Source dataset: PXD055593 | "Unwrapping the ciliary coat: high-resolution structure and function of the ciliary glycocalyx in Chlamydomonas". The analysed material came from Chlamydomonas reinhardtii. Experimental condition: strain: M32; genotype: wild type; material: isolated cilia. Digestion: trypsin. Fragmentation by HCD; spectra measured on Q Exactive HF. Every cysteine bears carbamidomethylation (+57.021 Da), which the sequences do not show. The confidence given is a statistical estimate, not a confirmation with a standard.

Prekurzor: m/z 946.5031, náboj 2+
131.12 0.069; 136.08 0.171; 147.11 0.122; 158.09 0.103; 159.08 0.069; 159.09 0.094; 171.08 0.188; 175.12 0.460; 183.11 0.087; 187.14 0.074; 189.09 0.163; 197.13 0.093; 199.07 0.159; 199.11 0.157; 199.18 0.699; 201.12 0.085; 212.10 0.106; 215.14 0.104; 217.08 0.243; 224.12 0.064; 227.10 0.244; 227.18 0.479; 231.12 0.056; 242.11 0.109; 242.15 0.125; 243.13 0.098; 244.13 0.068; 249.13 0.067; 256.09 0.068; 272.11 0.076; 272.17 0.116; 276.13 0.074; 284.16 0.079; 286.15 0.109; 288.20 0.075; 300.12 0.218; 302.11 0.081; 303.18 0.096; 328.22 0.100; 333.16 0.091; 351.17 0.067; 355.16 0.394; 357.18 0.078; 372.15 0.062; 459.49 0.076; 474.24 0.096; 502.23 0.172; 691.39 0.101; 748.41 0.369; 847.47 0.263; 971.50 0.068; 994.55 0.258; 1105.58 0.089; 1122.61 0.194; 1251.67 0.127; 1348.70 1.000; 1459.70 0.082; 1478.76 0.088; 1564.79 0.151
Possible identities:
#1 LLTSEPEQFVGFQLQR - 99%
Theoretical neutral mass: 1890.9840 Da | Mass error: +4.1 ppm | Matched intensity: 73% | Backbone bonds with an ion: 11 of 15 | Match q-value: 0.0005 | Taxon: Chlamydomonas reinhardtii | Residues whose order the peaks leave open: S4-P6, Q13-L14
Labelled peaks:
158.09	y1-NH3
171.08	int TS-H2O
175.12	y1
187.14	int LT-CO
189.09	int TS
197.13	int LT-H2O
199.07	int SE-H2O
199.11	int EP-CO
199.18	a2
215.14	int LT
217.08	int SE
227.10	int EP
227.18	b2
242.15	int QL
276.13	int QF
286.15	y2-NH3
303.18	y2
328.22	b3
333.16	int GFQ
355.16	int PEQ
502.23	int PEQF
691.39	y5
748.41	y6
847.47	y7
994.55	y8
1105.58	y9-NH3
1122.61	y9
1251.67	y10
1348.70	b12
1459.70	b13-NH3
1564.79	y13